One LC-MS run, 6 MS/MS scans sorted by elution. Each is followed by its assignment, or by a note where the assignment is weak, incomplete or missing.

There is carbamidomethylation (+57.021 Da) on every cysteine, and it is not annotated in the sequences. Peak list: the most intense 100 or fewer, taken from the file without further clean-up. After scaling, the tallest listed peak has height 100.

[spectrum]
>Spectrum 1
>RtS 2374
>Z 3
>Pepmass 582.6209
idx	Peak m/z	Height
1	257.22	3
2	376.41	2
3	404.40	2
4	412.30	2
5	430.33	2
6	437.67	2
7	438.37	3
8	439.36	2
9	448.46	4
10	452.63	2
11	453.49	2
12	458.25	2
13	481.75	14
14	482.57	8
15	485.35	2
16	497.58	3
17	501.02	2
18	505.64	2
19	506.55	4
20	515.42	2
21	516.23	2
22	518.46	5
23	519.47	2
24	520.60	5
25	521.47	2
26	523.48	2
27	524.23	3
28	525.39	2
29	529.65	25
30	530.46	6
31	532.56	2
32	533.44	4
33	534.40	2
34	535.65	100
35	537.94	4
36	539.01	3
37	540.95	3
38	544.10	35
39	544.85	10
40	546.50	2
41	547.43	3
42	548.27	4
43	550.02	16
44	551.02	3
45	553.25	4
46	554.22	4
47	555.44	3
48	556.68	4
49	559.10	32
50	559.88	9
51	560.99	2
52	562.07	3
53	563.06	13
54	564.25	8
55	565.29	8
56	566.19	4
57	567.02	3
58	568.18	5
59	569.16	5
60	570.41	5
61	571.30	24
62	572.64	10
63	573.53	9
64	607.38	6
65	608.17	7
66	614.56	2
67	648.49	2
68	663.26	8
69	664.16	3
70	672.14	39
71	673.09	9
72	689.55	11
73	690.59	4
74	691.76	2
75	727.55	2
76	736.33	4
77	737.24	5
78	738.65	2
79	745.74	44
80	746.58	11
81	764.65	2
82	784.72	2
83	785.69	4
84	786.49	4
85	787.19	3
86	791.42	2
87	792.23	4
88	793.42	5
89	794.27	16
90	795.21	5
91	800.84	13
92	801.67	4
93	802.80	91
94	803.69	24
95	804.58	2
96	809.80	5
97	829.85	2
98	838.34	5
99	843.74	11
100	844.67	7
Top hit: AANFEN(deam)HSGKLGATAEK [fairly high]
Modified residues: deamidation on N6 | Calculated monoisotopic mass: 1744.8380 Da | Precursor neutral mass: 1744.841 Da
Assignments: 535.65 is y15(3+), 802.80 is y15(2+), 745.74 is y14(2+), 672.14 is y13(2+), 559.10 is y16(3+), 550.02 is y11(2+), 481.75 is y10(2+), 800.84 is b16(2+), 689.55 is y7, 690.59 is y7+i, 257.22 is b3

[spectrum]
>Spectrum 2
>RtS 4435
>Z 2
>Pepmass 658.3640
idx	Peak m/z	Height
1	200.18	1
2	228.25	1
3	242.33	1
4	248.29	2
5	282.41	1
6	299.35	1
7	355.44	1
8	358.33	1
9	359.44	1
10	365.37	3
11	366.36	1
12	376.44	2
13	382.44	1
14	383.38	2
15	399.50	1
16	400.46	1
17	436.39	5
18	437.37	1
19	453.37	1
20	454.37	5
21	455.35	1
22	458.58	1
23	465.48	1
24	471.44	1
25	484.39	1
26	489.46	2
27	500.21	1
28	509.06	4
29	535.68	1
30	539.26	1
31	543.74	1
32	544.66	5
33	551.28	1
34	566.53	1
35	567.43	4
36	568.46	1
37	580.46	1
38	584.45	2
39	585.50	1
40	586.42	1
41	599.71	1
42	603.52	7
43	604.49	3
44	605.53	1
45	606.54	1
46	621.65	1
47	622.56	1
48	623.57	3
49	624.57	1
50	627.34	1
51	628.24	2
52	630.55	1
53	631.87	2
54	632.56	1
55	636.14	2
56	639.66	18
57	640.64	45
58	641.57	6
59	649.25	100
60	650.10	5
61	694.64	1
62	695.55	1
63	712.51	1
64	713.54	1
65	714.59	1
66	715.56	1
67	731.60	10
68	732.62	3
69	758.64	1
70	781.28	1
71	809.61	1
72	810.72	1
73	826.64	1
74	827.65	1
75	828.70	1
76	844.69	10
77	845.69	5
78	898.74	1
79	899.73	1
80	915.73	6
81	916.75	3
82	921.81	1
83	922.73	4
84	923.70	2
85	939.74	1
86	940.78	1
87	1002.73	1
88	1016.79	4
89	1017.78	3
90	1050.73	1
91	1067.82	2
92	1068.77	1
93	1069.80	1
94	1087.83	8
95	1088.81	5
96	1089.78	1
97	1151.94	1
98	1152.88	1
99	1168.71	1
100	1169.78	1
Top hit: QVATALQN(deam)LQTK [medium] or QVATALQNLQTK isolated at M+1 [very low] or QVATALQ(deam)NLQTK [very low]
Precursor neutral mass: 1314.713 Da
Assignments (best match): 649.25 is parent-H2O(2+), 454.37 is b5-NH3, 567.43 is b6-NH3, 922.73 is b9-H2O, 604.49 is y5, 383.38 is b4-NH3, 376.44 is y3, 489.46 is y4, 568.46 is b6-NH3+i, 455.35 is b5-NH3+i, 605.53 is y5+i

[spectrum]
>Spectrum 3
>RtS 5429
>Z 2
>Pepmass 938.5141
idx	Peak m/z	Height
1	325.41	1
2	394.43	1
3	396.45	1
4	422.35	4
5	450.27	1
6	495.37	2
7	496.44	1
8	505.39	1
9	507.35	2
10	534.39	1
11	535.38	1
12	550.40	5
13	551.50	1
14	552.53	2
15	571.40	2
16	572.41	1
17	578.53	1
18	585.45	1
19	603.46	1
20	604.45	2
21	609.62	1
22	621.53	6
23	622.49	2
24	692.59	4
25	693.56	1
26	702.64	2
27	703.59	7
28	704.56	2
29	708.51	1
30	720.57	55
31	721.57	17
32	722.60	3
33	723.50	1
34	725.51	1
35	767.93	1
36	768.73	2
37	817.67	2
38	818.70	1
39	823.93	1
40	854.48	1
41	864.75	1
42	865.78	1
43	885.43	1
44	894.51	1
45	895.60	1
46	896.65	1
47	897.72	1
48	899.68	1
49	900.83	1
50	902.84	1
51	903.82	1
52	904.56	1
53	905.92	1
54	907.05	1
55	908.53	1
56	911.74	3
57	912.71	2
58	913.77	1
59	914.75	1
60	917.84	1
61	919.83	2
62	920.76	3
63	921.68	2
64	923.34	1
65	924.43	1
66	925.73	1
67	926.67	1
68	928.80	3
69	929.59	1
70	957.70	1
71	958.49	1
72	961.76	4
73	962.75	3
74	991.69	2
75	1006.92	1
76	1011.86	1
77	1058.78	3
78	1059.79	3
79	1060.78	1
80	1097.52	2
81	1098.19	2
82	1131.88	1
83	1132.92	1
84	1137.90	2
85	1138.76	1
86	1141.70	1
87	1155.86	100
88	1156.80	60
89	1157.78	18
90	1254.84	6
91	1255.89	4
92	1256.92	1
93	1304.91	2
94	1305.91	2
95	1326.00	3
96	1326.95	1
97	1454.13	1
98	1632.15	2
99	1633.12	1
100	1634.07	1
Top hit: PAGPVQAVPPPPPVPTEPK isolated at M+1 [low] or PAGPVQ(deam)AVPPPPPVPTEPK [very low]
Precursor neutral mass: 1875.014 Da (M+1 peak)
Assignments (best match): 1155.86 is y11, 1156.80 is y11+i, 720.57 is b8, 721.57 is b8+i, 703.59 is b8-NH3, 621.53 is b7, 1254.84 is y12, 550.40 is b6, 692.59 is a8, 961.76 is y9, 1255.89 is y12+i, 422.35 is b5, 1058.78 is y10, 1326.00 is y13, 1059.79 is y10+i, 962.75 is y9+i, 571.40 is y5, 817.67 is b9, 1304.91 is b14, 622.49 is b7+i, 704.56 is b8-NH3+i, 1305.91 is b14+i, 1326.95 is y13+i, 551.50 is b6+i, 572.41 is y5+i, 818.70 is b9+i

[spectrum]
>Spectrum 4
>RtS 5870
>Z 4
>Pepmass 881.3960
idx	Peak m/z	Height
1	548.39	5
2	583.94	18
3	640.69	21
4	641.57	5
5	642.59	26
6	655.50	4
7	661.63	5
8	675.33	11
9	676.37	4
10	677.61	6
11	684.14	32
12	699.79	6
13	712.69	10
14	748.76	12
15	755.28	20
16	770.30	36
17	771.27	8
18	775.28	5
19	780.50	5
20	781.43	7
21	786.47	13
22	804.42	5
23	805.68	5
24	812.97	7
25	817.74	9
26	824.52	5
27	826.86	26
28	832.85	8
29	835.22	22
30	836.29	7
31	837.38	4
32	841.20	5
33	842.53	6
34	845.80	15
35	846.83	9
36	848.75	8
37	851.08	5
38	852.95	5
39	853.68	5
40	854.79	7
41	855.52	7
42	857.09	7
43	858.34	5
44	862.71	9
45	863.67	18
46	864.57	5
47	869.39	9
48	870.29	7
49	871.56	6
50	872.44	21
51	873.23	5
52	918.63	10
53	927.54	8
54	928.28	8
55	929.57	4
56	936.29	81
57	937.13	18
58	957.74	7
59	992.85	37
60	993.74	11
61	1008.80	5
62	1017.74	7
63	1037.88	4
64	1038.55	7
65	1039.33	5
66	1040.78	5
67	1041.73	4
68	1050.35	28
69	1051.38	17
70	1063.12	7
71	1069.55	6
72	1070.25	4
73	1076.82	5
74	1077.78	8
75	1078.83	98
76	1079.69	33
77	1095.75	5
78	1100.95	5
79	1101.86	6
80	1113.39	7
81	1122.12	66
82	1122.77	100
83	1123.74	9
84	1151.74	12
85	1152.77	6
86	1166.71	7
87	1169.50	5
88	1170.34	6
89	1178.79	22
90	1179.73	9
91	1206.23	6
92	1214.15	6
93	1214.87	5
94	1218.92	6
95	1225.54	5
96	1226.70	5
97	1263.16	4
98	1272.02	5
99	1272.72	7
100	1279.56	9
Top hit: KPADDQDPIDALSGDLDSCPSTTETSQN(deam)TAKDK isolated at M+1 [very low] or KPADDQDPIDALSGDLDSCPSTTETSQ(deam)NTAKDK isolated at M+1 [very low]
Precursor neutral mass: 3521.555 Da (M+1 peak)
Assignments (best match): 1122.77 is y10, 1078.83 is y20(2+), 936.29 is y17(2+), 1122.12 is y21(2+), 992.85 is y18(2+), 770.30 is b7 or b15(2+), 684.14 is b13(2+), 1050.35 is y19(2+), 826.86 is b16(2+), 1178.79 is y22(2+), 835.22 is y15(2+), 640.69 is b12(2+), 583.94 is b11(2+), 786.47 is y22(3+), 748.76 is y21(3+), 712.69 is b14(2+), 1123.74 is y10+i, 1279.56 is b12, 1166.71 is b11, 655.50 is b6

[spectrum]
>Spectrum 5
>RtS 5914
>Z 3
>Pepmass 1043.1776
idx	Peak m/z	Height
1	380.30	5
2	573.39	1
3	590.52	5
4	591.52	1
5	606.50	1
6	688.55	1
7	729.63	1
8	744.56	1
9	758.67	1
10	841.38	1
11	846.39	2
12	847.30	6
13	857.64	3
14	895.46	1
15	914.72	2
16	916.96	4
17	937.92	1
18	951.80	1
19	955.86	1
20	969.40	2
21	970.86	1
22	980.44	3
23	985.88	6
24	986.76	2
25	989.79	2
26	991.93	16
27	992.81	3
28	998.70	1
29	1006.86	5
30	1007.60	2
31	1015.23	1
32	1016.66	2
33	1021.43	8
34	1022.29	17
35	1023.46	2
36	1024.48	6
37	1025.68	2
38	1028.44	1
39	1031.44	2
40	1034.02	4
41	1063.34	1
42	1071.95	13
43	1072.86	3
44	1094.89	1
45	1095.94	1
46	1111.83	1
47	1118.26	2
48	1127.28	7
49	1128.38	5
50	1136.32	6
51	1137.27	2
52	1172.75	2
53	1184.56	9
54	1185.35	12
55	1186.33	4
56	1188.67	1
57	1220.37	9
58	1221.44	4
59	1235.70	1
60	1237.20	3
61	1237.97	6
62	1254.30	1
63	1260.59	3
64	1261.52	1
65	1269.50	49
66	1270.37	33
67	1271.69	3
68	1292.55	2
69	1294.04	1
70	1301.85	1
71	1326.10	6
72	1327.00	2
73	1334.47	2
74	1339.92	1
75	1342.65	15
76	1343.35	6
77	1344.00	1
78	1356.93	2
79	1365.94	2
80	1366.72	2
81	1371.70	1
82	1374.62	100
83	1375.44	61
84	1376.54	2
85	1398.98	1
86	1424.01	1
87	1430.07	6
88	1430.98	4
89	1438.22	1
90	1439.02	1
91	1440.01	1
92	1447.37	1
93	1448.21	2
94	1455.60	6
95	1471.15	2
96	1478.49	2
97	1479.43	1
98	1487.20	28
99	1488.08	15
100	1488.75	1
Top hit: GPPQPLPAVQPSGPIN(deam)M(ox)EETRPEGSYFSK [fairly high]
Modified residues: deamidation on N16 and oxidation on M17 | Calculated monoisotopic mass: 3126.4968 Da | Precursor neutral mass: 3126.511 Da
Assignments: 1374.62 is y25(2+) or b26(2+), 1269.50 is y23(2+), 1487.20 is y27(2+), 991.93 is y27(3+), 1071.95 is y19(2+), 1185.35 is y21(2+), 1136.32 is y20(2+), 1326.10 is y24(2+), 380.30 is b4, 590.52 is b6, 857.64 is b9, 591.52 is b6+i

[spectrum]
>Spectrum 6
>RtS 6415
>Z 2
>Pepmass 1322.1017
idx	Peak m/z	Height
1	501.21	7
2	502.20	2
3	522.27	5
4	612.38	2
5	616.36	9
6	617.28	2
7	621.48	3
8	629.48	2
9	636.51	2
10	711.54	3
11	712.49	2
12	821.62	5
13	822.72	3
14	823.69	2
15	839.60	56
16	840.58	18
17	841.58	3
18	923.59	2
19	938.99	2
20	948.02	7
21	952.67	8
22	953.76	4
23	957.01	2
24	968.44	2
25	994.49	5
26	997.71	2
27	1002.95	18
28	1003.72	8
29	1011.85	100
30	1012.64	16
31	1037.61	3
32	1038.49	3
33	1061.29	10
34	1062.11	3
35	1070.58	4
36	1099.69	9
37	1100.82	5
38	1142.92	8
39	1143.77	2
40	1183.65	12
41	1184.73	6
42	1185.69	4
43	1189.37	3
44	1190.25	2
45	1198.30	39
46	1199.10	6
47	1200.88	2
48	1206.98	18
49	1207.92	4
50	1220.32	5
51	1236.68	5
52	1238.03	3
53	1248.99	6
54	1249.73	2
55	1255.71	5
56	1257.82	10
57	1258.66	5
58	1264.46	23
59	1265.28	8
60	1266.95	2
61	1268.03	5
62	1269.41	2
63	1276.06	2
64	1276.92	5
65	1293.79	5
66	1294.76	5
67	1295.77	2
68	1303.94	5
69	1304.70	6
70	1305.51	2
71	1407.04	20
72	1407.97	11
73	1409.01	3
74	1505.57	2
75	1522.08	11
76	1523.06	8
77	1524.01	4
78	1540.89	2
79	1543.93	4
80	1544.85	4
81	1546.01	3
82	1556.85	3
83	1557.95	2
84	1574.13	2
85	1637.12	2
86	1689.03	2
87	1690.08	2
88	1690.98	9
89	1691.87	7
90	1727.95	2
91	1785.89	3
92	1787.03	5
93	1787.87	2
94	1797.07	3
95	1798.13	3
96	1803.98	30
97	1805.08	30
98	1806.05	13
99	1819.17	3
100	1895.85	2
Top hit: DDQYVPQ(deam)CDDLGHFIPLQCHGK [low] or DDQYVPQCDDLGHFIPLQCHGK isolated at M+1 [very low]
Precursor neutral mass: 2642.189 Da
Assignments (best match): 1011.85 is y17(2+), 839.60 is y7, 1198.30 is y20-H2O(2+), 1407.04 is y12, 840.58 is y7+i, 1407.97 is y12+i, 1522.08 is y13, 1099.69 is y9, 952.67 is y8, 1523.06 is y13+i, 1293.79 is y11, 1787.03 is b15-H2O, 1100.82 is y9+i, 821.62 is y7-H2O, 1236.68 is y10, 1294.76 is y11+i, 1276.92 is y11-NH3, 522.27 is b4, 953.76 is y8+i, 1544.85 is b13, 1798.13 is y15+i, 621.48 is b5, 1797.07 is y15, 1546.01 is b13+i, 1637.12 is y14, 612.38 is y5-NH3, 629.48 is y5

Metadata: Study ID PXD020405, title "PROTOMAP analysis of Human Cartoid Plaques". The analysed material came from Homo sapiens. The study compares the proteome of ruptured (ulcerated) regions of human carotid atherosclerotic plaques with stable plaque tissue from the same specimens, using the PROTOMAP approach. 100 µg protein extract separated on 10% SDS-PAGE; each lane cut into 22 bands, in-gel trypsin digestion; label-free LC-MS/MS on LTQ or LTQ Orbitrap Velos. Experimental condition: material: carotid atherosclerotic plaque tissue; clinical group: carotid atherosclerosis; method: SDS-PAGE in-gel tryptic digest, label-free LC-MS/MS; fraction: gel band 4. The proteins underwent trypsin digestion. The peptide ions were fragmented by CID. MS2 resolution: low (0.5 m/z tolerance).